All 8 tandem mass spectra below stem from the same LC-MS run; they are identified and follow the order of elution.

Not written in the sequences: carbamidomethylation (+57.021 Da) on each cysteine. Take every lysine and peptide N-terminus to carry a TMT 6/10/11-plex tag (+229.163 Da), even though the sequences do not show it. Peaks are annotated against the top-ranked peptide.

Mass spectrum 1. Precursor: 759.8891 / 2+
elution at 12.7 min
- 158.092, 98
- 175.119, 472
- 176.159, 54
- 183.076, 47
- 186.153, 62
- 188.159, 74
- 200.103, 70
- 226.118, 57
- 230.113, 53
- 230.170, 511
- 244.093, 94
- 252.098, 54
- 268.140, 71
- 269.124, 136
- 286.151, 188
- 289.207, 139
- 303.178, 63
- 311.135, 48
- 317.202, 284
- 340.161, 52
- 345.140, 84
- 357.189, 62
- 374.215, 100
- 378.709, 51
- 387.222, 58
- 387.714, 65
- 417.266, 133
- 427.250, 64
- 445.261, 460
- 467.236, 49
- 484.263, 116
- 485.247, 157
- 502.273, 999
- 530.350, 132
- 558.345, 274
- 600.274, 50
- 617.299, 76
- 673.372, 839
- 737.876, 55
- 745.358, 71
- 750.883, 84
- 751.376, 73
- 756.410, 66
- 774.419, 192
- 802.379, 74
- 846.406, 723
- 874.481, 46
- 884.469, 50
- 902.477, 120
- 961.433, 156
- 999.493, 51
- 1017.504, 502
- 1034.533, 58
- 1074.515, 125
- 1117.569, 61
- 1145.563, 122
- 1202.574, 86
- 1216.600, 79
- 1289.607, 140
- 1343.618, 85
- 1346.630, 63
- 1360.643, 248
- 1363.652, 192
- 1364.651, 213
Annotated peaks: 175.119 -> y1 +R, 303.178 -> y2 +Q, 374.215 -> y3 +A, 502.273 -> y4 +Q, 617.299 -> y5 +D, 745.358 -> y6 +Q, 846.406 -> y7 +T, 961.433 -> y8 +D, 1074.515 -> y9 +L, 1202.574 -> y10 +Q, 317.202 -> b1 +S, 445.261 -> b2 +Q, 558.345 -> b3 +L, 673.372 -> b4 +D, 774.419 -> b5 +T, 902.477 -> b6 +Q, 1017.504 -> b7 +D, 1145.563 -> b8 +Q, 1216.600 -> b9 +A, 158.092 -> y1-NH3, 286.151 -> y2-NH3, 357.189 -> y3-NH3, 484.263 -> y4-H2O, 485.247 -> y4-NH3, 600.274 -> y5-NH3, 427.250 -> b2-H2O, 756.410 -> b5-H2O, 884.469 -> b6-H2O, 999.493 -> b7-H2O, 289.207 -> a1, 417.266 -> a2, 530.350 -> a3, 874.481 -> a6, 1117.569 -> a8, 750.883 -> precursor-H2O²⁺, 751.376 -> precursor-NH3²⁺, 200.103 -> internal QA, 230.113 -> internal TQ, 244.093 -> internal QD, 345.140 -> internal DTQ, 230.170 -> whole tag
Ranked matches:
* SQLDTQDQAQR (prob. 99%)
Precursor error: -0.0 ppm
Source protein: Probable arginine--tRNA ligase, mitochondrial (Rars2, B0BNA3)
Precursor neutral mass: 1517.764 Da
Order not fixed by the main ion series: none

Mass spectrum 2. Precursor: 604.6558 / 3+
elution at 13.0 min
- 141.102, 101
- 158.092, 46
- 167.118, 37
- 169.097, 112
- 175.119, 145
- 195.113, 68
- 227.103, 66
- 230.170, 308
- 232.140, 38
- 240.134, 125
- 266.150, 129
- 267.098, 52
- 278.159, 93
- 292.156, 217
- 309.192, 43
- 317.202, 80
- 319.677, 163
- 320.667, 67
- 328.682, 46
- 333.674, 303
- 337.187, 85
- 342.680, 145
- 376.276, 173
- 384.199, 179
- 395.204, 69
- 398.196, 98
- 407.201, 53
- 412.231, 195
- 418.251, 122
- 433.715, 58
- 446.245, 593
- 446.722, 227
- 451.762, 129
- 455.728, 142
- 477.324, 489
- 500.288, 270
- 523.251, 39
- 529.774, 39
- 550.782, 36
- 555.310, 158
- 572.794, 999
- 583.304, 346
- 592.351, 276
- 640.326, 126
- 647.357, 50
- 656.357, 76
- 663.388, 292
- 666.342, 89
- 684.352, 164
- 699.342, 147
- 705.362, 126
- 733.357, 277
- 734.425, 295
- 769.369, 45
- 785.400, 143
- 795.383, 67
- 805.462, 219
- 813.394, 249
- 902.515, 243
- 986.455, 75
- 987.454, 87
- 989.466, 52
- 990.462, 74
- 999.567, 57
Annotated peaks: 376.276 -> y1 +K, 477.324 -> y2 +T, 592.351 -> y3 +D, 663.388 -> y4 +A, 734.425 -> y5 +A, 805.462 -> y6 +A, 902.515 -> y7 +P, 451.762 -> y7²⁺, 999.567 -> y8 +P, 500.288 -> y8²⁺, 317.202 -> b1 +S, 446.245 -> b2 +E, 583.304 -> b3 +H, 292.156 -> b3²⁺, 684.352 -> b4 +T, 342.680 -> b4²⁺, 813.394 -> b5 +E, 407.201 -> b5²⁺, 455.728 -> b6²⁺ +P, 666.342 -> b4-H2O, 333.674 -> b4-H2O²⁺, 795.383 -> b5-H2O, 398.196 -> b5-H2O²⁺, 446.722 -> b6-H2O²⁺, 418.251 -> a2, 555.310 -> a3, 656.357 -> a4, 785.400 -> a5, 141.102 -> internal PA-CO, 167.118 -> internal PP-CO, 169.097 -> internal PA, 195.113 -> internal PP, 227.103 -> internal EP, 240.134 -> internal PAA, 266.150 -> internal PPA, 337.187 -> internal PPAA, 523.251 -> internal PPAAAD, 230.170 -> whole tag
Ranked matches:
* SEHTEPPAAADTK (prob. 99%)
Precursor error: -0.6 ppm
Source protein: Na(+)/H(+) exchange regulatory cofactor NHE-RF1 (Nherf1, Q9JJ19)
Precursor neutral mass: 1810.946 Da
Order not fixed by the main ion series: none

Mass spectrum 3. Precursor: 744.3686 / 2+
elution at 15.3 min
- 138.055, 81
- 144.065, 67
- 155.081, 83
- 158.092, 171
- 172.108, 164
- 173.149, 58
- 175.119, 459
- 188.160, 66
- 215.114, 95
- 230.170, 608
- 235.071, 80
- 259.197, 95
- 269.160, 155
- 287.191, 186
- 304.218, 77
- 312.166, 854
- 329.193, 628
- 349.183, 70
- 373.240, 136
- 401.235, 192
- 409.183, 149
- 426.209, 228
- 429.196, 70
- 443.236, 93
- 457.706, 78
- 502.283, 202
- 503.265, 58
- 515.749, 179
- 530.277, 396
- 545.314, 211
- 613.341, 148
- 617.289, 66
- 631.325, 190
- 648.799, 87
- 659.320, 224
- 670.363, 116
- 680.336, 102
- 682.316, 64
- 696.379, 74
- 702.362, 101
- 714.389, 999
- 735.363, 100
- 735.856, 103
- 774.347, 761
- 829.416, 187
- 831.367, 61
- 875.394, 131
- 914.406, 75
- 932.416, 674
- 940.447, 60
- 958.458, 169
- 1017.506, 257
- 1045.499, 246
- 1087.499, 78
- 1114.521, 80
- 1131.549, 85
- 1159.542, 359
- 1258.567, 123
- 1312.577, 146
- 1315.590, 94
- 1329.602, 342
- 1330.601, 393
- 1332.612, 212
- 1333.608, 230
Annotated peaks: 175.119 -> y1 +R, 329.193 -> y3 +PG, 443.236 -> y4 +N, 613.341 -> y6 +GL, 714.389 -> y7 +T, 829.416 -> y8 +D, 958.458 -> y9 +E, 1087.499 -> y10 +E, 287.191 -> b1 +G, 401.235 -> b2 +N, 530.277 -> b3 +E, 659.320 -> b4 +E, 774.347 -> b5 +D, 875.394 -> b6 +T, 932.416 -> b7 +G, 1045.499 -> b8 +L, 1159.542 -> b9 +N, 158.092 -> y1-NH3, 215.114 -> y2-NH3, 312.166 -> y3-NH3, 426.209 -> y4-NH3, 696.379 -> y7-H2O, 349.183 -> y7-NH3²⁺, 940.447 -> y9-H2O, 914.406 -> b7-H2O, 259.197 -> a1, 373.240 -> a2, 502.283 -> a3, 631.325 -> a4, 1017.506 -> a8, 1131.549 -> a9, 735.363 -> precursor-H2O²⁺, 735.856 -> precursor-NH3²⁺, 155.081 -> internal PG, 230.170 -> whole tag
Ranked matches:
* GNEEDTGLNPGR (prob. 99%)
Precursor error: +0.8 ppm
Source protein: Receptor-type tyrosine-protein phosphatase zeta (Ptprz1, Q62656)
Precursor neutral mass: 1486.723 Da
Order not fixed by the main ion series: P10-G11

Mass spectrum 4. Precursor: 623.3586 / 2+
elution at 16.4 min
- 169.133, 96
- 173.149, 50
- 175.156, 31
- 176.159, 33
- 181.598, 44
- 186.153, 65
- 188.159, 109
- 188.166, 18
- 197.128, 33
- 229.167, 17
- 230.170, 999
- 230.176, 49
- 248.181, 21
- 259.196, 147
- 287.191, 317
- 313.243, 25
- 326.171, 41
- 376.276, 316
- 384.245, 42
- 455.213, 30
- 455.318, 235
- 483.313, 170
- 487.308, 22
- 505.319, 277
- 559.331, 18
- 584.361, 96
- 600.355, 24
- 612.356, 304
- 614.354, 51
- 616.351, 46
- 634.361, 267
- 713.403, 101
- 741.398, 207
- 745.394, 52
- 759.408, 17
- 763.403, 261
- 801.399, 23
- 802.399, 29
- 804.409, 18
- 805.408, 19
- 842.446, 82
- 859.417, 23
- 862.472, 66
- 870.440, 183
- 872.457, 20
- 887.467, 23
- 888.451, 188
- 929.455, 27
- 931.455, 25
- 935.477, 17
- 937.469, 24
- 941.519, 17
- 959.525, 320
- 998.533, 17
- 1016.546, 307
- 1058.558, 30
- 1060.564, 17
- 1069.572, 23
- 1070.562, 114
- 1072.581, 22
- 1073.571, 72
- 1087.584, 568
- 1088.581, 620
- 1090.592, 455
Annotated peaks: 376.276 -> y1 +K, 505.319 -> y2 +E, 634.361 -> y3 +E, 763.403 -> y4 +E, 862.472 -> y5 +V, 959.525 -> y6 +P, 287.191 -> b1 +G, 384.245 -> b2 +P, 483.313 -> b3 +V, 612.356 -> b4 +E, 741.398 -> b5 +E, 870.440 -> b6 +E, 487.308 -> y2-H2O, 616.351 -> y3-H2O, 745.394 -> y4-H2O, 941.519 -> y6-H2O, 259.196 -> a1, 455.318 -> a3, 584.361 -> a4, 713.403 -> a5, 842.446 -> a6, 614.354 -> precursor-H2O²⁺, 169.133 -> internal PV-CO, 197.128 -> internal PV, 326.171 -> internal PVE, 455.213 -> internal PVEE, 230.170 -> whole tag
Ranked matches:
* GPVEEEK (prob. 99%)
Precursor error: +0.7 ppm
Source protein: Protein FAM131B (Fam131b, Q568Z1)
Precursor neutral mass: 1244.703 Da
Order not fixed by the main ion series: none

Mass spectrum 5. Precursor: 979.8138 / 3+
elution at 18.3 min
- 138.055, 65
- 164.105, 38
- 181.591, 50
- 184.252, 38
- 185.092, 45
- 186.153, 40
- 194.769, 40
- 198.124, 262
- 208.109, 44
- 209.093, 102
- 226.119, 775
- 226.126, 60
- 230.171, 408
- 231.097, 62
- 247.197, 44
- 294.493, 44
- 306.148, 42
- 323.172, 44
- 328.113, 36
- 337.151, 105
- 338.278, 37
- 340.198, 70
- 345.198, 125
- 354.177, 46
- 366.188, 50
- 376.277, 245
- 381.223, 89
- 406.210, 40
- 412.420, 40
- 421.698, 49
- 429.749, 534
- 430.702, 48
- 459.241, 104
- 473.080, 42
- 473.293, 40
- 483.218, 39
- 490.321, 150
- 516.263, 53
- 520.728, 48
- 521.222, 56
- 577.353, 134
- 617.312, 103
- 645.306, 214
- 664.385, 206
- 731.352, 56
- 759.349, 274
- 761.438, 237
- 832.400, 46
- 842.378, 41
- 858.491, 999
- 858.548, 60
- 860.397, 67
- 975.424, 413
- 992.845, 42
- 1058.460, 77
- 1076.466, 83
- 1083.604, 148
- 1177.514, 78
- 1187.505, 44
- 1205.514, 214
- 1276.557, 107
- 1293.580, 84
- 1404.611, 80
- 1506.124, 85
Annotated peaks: 376.277 -> y1 +K, 490.321 -> y2 +N, 577.353 -> y3 +S, 664.385 -> y4 +S, 761.438 -> y5 +P, 381.223 -> y5²⁺, 858.491 -> y6 +P, 429.749 -> y6²⁺, 1083.604 -> y8 +PQ, 345.198 -> b1 +D, 459.241 -> b3 +GG, 516.263 -> b4 +G, 645.306 -> b5 +E, 759.349 -> b6 +N, 860.397 -> b7 +T, 975.424 -> b8 +D, 1076.466 -> b9 +T, 1205.514 -> b10 +E, 1276.557 -> b11 +A, 1404.611 -> b12 +Q, 473.293 -> y2-NH3, 1058.460 -> b9-H2O, 1187.505 -> b10-H2O, 617.312 -> a5, 731.352 -> a6, 832.400 -> a7, 1177.514 -> a10, 185.092 -> internal PS, 198.124 -> internal QP-CO, 226.119 -> internal QP, 231.097 -> internal TE, 323.172 -> internal PQP, 354.177 -> internal QPQ, 483.218 -> internal PPSSN, 230.171 -> whole tag
Ranked matches:
* DGGGENTDTEAQPQPQPQPPSSNK (prob. 99%)
Precursor error: +1.4 ppm
Precursor neutral mass: 2936.420 Da
Order not fixed by the main ion series: P13-Q16, P17-Q18

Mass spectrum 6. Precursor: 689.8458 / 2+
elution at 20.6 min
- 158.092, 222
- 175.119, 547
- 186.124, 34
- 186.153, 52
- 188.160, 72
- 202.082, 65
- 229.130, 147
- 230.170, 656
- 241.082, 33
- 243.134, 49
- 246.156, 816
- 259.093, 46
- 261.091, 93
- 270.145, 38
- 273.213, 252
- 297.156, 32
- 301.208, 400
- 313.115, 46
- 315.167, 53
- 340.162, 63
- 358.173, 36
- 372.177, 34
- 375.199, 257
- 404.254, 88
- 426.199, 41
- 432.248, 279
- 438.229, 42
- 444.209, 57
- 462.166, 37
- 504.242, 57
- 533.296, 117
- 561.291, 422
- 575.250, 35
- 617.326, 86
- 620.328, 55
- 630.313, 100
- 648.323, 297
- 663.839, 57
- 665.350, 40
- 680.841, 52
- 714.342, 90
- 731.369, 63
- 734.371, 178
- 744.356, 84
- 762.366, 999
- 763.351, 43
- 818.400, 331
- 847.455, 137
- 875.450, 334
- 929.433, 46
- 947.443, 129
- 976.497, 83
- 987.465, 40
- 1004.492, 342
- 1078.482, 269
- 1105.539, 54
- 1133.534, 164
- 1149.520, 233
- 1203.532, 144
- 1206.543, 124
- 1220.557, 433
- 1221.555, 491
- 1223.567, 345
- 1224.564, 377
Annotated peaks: 175.119 -> y1 +R, 246.156 -> y2 +A, 375.199 -> y3 +E, 504.242 -> y4 +E, 617.326 -> y5 +L, 731.369 -> y6 +N, 818.400 -> y7 +S, 947.443 -> y8 +E, 1078.482 -> y9 +M, 301.208 -> b1 +A, 432.248 -> b2 +M, 561.291 -> b3 +E, 648.323 -> b4 +S, 762.366 -> b5 +N, 875.450 -> b6 +L, 1004.492 -> b7 +E, 1133.534 -> b8 +E, 158.092 -> y1-NH3, 229.130 -> y2-NH3, 358.173 -> y3-NH3, 714.342 -> y6-NH3, 929.433 -> y8-H2O, 630.313 -> b4-H2O, 744.356 -> b5-H2O, 987.465 -> b7-NH3, 273.213 -> a1, 404.254 -> a2, 533.296 -> a3, 620.328 -> a4, 734.371 -> a5, 847.455 -> a6, 976.497 -> a7, 1105.539 -> a8, 680.841 -> precursor-H2O²⁺, 202.082 -> internal SN, 241.082 -> internal EE-H2O, 243.134 -> internal LE, 259.093 -> internal EE, 261.091 -> internal ME, 297.156 -> internal SNL-H2O, 315.167 -> internal SNL, 372.177 -> internal LEE, 444.209 -> internal ESNL, 462.166 -> internal MESN, 230.170 -> whole tag
Ranked matches:
* AMESNLEEAR (prob. 99%)
Precursor error: +0.7 ppm
Source protein: Homer protein homolog 3 (Homer3, Q9Z2X5)
Precursor neutral mass: 1377.677 Da
Order not fixed by the main ion series: none

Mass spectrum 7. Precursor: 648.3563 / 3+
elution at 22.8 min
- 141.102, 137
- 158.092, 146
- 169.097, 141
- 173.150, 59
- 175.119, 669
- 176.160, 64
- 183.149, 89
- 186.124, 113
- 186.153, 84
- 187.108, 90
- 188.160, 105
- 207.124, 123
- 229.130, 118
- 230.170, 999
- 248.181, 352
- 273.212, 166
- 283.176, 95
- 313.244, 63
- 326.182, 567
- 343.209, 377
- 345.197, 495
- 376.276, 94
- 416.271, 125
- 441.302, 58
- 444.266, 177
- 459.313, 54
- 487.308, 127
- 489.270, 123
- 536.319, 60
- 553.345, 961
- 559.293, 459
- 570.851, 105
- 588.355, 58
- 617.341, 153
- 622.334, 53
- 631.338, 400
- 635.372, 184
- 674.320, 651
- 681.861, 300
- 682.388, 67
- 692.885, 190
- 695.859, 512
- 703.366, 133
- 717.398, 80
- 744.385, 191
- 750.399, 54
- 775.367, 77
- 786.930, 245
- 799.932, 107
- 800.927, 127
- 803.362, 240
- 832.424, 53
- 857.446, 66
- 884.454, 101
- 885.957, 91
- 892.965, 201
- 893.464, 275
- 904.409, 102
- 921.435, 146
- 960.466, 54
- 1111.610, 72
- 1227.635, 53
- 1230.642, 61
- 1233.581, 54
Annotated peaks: 175.119 -> y1 +R, 343.209 -> y3 +PA, 553.345 -> y5 +PL, 682.388 -> y6 +E, 570.851 -> y8²⁺ +TK, 635.372 -> y9²⁺ +E, 692.885 -> y10²⁺ +D, 750.399 -> y11²⁺ +D, 799.932 -> y12²⁺ +V, 345.197 -> b1 +D, 444.266 -> b2 +V, 559.293 -> b3 +D, 674.320 -> b4 +D, 803.362 -> b5 +E, 904.409 -> b6 +T, 631.338 -> b7²⁺ +K, 695.859 -> b8²⁺ +E, 744.385 -> b9²⁺ +P, 800.927 -> b10²⁺ +L, 158.092 -> y1-NH3, 229.130 -> y2-NH3, 326.182 -> y3-NH3, 536.319 -> y5-NH3, 622.334 -> b7-H2O²⁺, 416.271 -> a2, 775.367 -> a5, 141.102 -> internal PA-CO, 169.097 -> internal PA, 441.302 -> internal TK-H2O, 459.313 -> internal TK, 487.308 -> internal KE, 588.355 -> internal ETK, 717.398 -> internal ETKE, 230.170 -> whole tag
Ranked matches:
* DVDDETKEPLPAR (prob. 99%)
Precursor error: +3.0 ppm
Source protein: Sushi domain containing 5 (Predicted) (Susd5, A6I3N1)
Precursor neutral mass: 1942.047 Da
Order not fixed by the main ion series: P11-A12

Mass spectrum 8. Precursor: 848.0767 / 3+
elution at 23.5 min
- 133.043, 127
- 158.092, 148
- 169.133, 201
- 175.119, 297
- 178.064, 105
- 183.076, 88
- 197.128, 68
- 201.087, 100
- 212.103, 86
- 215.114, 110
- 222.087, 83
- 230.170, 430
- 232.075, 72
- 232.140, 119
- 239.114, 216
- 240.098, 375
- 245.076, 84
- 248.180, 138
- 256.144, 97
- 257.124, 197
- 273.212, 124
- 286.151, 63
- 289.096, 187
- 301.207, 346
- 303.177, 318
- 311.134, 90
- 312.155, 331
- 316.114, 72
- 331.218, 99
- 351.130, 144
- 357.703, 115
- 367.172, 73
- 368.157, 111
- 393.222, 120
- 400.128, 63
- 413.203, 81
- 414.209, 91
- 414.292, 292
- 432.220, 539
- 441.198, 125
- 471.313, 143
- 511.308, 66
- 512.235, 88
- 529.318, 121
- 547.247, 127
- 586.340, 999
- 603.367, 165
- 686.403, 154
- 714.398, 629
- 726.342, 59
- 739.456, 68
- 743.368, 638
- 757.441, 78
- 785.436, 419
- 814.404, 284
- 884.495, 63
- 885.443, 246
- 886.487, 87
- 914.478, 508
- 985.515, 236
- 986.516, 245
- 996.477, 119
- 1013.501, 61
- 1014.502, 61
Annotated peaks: 175.119 -> y1 +R, 232.140 -> y2 +G, 303.177 -> y3 +A, 432.220 -> y4 +E, 547.247 -> y5 +D, 743.368 -> y7 +PV, 814.404 -> y8 +A, 885.443 -> y9 +A, 1013.501 -> y10 +Q, 301.207 -> b1 +A, 414.292 -> b2 +L, 471.313 -> b3 +G, 586.340 -> b4 +D, 714.398 -> b5 +Q, 785.436 -> b6 +A, 914.478 -> b7 +E, 985.515 -> b8 +A, 158.092 -> y1-NH3, 215.114 -> y2-NH3, 286.151 -> y3-NH3, 414.209 -> y4-H2O, 726.342 -> y7-NH3, 996.477 -> y10-NH3, 273.212 -> a1, 686.403 -> a5, 757.441 -> a6, 886.487 -> a7, 169.133 -> internal PV-CO, 183.076 -> internal AE-H2O, 197.128 -> internal PV, 201.087 -> internal AE, 232.075 -> internal AC, 245.076 -> internal DE, 257.124 -> internal QQ, 289.096 -> internal CQ, 312.155 -> internal PVD, 316.114 -> internal DEA, 441.198 -> internal PVDE, 512.235 -> internal PVDEA, 133.043 -> immonium C(cam), 230.170 -> whole tag, 986.516 -> b8 M+1, 1014.502 -> y10 M+1
Ranked matches:
* ALGDQAEACQQQQAAPVDEAGR (prob. 99%)
Precursor error: +0.1 ppm
Source protein: Spectrin alpha chain, erythrocytic 1 (Spta1, D4A678)
Precursor neutral mass: 2541.208 Da
Order not fixed by the main ion series: C9-Q12, P16-V17

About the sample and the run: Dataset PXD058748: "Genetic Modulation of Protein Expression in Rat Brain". Sample organism: Rattus norvegicus. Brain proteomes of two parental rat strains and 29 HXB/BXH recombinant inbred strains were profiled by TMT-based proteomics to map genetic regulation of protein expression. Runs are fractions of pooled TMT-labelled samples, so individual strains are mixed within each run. Recorded for this sample: material: whole brain. The peptides come from proteins digested with trypsin. Instrument: Orbitrap Fusion, HCD.